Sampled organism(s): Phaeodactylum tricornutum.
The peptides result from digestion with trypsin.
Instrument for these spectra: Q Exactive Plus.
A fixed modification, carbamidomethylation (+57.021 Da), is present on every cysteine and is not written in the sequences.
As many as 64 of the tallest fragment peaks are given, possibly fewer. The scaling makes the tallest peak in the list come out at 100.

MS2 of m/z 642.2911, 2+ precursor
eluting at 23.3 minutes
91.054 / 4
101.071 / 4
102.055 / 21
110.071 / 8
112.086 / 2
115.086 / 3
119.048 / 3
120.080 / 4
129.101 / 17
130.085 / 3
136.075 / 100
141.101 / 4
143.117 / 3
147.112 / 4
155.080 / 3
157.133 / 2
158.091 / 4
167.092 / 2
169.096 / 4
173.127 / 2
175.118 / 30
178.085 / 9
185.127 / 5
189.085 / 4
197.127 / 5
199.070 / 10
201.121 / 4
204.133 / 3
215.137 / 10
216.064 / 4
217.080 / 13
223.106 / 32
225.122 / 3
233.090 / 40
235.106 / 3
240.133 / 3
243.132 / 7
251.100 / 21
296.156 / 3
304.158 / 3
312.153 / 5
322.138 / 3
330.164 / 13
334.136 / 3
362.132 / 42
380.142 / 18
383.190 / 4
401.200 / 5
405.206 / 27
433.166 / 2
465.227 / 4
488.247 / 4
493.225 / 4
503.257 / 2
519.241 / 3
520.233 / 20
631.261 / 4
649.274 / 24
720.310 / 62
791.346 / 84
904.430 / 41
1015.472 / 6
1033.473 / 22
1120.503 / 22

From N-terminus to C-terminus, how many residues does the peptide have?
11 amino acid residues.

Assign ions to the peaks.
136.075: imm Y, 791.346: y7, 720.310: y6, 362.132: b3-H2O, 904.430: y8, 233.090: b2-H2O, 223.106: a2, 175.118: y1, 405.206: y3, 649.274: y5, 1033.473: y9, 1120.503: y10, 251.100: b2, 102.055: imm E, 520.233: y4, 380.142: b3, 217.080: internal SE, 330.164: internal SEL, 215.137: internal EL-CO, 199.070: internal SE-H2O, 243.132: internal EL, 185.127: internal LA, 401.200: internal SELA, 312.153: internal SEL-H2O, 631.261: y5-H2O, 189.085: internal SE-CO, 158.091: y1-NH3, 493.225: b4, 465.227: a4, 304.158: y2, 225.122: internal EL-H2O, 112.086: imm R-NH3, 157.133: internal LA-CO

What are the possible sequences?
YSELAAEDTER
Certainty: high, 99%

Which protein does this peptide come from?
HMG box domain-containing protein (PHATRDRAFT_50240, B7GDF0), residues 107 to 117.

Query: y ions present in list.
y1, y2, y3, y4, y5, y6, y7, y8, y9 and y10.